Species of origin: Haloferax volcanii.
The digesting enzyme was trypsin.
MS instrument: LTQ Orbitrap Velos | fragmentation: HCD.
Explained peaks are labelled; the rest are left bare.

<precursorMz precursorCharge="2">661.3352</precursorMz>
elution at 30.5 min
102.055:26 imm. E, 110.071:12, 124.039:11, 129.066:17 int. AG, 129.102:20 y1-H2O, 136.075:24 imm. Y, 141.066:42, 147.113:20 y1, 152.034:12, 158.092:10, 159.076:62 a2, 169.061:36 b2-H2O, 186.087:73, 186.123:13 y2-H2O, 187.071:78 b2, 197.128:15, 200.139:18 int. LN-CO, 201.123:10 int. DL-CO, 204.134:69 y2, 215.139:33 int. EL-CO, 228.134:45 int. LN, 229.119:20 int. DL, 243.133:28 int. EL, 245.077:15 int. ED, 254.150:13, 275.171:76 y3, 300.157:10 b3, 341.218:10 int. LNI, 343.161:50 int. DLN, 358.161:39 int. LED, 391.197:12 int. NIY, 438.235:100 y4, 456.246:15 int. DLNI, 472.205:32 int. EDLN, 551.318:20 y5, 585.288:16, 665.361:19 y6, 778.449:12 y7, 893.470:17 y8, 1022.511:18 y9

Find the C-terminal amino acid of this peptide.
That is lysine (K).

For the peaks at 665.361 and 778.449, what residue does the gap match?
Subtraction gives 113.088, which matches the residue mass of leucine or isoleucine (L/I) (113.084).

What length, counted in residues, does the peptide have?
It contains 12 residues.

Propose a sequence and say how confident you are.
GELEDLNIYAGK, probability 99%

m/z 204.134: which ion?
m/z 204.134, ion y2, the last 2 residues (GK), charge 1+.

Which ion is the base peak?
Ion: y4. m/z: 438.235. Corresponds to the last 4 residues (YAGK), charge 1+.

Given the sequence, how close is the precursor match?
Against the calculated m/z of 661.3353, the error is -0.2 ppm.

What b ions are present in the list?
b2 and b3.